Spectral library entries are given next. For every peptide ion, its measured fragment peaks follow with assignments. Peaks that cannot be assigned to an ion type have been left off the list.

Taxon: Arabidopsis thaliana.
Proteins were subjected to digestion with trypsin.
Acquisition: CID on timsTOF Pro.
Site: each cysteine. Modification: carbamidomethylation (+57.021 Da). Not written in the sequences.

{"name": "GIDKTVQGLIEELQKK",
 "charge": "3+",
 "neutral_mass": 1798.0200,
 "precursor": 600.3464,
 "peakList": {"396.227": [31, "b4-H2O"], "403.267": [67, "y3"], "500.243": [52, "int. EELQ"], "513.301": [65, "b10^2"], "516.353": [100, "y4"], "529.325": [91, "y9^2"], "581.348": [48, "y15^3"], "645.401": [140, "y5"], "693.412": [51, "y12^2"], "756.429": [107, "y6-H2O"], "774.445": [519, "y6"], "781.427": [54, "b8-H2O"], "799.434": [103, "b8"], "869.514": [30, "y7-H2O"], "884.536": [105, "a9"], "887.529": [375, "y7"], "895.510": [82, "b9-NH3"], "912.531": [165, "b9"], "1057.637": [57, "y9"], "1058.644": [60, "y9 isotope"], "1154.671": [46, "b11"], "1167.672": [64, "y10-H2O"], "1284.764": [68, "y11"], "1513.915": [189, "y13"], "1610.932": [62, "y14-H2O"], "1628.945": [429, "y14"], "1742.030": [70, "y15"], "1799.051": [999, "precursor"]}}
How sure: very strong, 99%

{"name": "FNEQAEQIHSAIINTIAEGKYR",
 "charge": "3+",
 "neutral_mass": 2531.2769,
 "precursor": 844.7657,
 "peakList": {"391.167": [152, "b3"], "418.739": [42, "y7^2"], "523.301": [67, "y4"], "582.829": [74, "y10^2"], "590.261": [130, "b5"], "639.355": [66, "y11^2"], "652.351": [41, "y5"], "723.388": [385, "y6"], "789.882": [48, "b14-NH3^2"], "839.106": [56, "precursor-NH3^3"], "907.496": [42, "y16^2"], "937.518": [74, "y8"], "999.036": [48, "y18-NH3^2"], "1007.547": [77, "y18^2"], "1696.853": [169, "b15"], "1943.058": [163, "y17"], "2125.136": [87, "y19-NH3"], "2142.161": [121, "y19"], "2271.204": [238, "y20"], "2385.266": [151, "y21"], "2532.321": [999, "precursor"]}}
How sure: very strong, 99%

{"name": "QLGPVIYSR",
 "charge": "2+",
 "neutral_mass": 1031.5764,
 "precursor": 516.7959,
 "peakList": {"214.156": [80, "a2"], "254.155": [57, "int. GPV"], "262.155": [74, "y2"], "281.164": [83, "b3-H2O"], "364.193": [22, "int. IYS"], "367.722": [18, "y6^2"], "408.187": [21, "y3-NH3"], "425.219": [369, "y3"], "478.278": [45, "b5-NH3"], "521.276": [17, "y4-NH3"], "538.306": [459, "y4"], "620.354": [28, "y5-NH3"], "637.380": [91, "y5"], "734.428": [333, "y6"], "774.434": [22, "y7-NH3"], "791.453": [999, "y7"], "904.531": [41, "y8"]}}
How sure: very strong, 99%

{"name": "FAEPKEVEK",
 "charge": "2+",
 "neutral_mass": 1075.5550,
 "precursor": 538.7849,
 "peakList": {"258.147": [106, "y2-H2O"], "358.166": [89, "int. EVE"], "375.226": [175, "y3"], "401.219": [127, "b7^2"], "456.248": [101, "y8-H2O^2"], "465.262": [78, "y8^2"], "504.269": [130, "y4"], "529.788": [71, "precursor-H2O^2"], "556.275": [110, "b5-NH3"], "583.308": [91, "int. PKEVE"], "702.344": [73, "b6"], "729.426": [999, "y6"], "783.415": [95, "b7-H2O"], "840.453": [111, "y7-H2O"], "858.466": [331, "y7"], "929.488": [71, "y8"]}}
How sure: very strong, 99%

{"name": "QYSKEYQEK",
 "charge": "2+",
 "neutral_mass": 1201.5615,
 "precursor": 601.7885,
 "peakList": {"276.150": [53, "y2"], "361.152": [46, "b3-H2O"], "387.195": [108, "y3-NH3"], "404.194": [51, "y6-NH3^2"], "404.219": [44, "y3"], "412.716": [57, "y6^2"], "490.241": [42, "b4-NH3"], "528.735": [65, "b8^2"], "549.270": [57, "y4-H2O"], "567.289": [171, "y4"], "592.791": [999, "precursor-H2O^2"], "619.281": [74, "b5-NH3"], "636.310": [100, "b5"], "696.326": [208, "y5"], "781.371": [39, "b6-H2O"], "782.358": [79, "b6-NH3"], "824.409": [73, "y6"], "911.455": [257, "y7"], "1202.586": [598, "precursor"]}}
How sure: very strong, 99%